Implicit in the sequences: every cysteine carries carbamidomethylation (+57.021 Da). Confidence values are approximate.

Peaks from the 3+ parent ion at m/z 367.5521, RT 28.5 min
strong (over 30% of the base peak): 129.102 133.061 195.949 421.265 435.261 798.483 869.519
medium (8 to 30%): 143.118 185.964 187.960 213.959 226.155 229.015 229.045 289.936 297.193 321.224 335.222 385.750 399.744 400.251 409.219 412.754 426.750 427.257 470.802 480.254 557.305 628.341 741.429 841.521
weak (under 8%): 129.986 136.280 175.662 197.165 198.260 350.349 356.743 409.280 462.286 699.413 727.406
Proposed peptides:
- KITRGIEAVGG: highly likely, 90%
Formula: C47H85N15O15
Calculated monoisotopic mass: 1099.6350 Da
Intensity explained: 38%
Bonds covered: 4 of 10
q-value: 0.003
Protein: Cytochrome b-c1 complex subunit 2, mitochondrial (UQCRC2, P22695)
Residues: 98-108
Organism: Homo sapiens
Stretches of unproven order: K1-I6
Fragment ions:
133.061 y(2)
869.519 b(8)
798.483 b(7)
435.261 b(8)++
841.521 a(8)
399.744 b(7)++
426.750 b(8)-NH3++
335.222 b(6)++

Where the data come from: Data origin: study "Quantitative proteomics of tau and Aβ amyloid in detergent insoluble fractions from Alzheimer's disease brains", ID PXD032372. This sample is of Homo sapiens origin. Sample details: material: frontal cortex; clinical group: Alzheimer's disease. Digest: Lys-N. The mass spectrometer used was Orbitrap Eclipse, with HCD as the fragmentation method.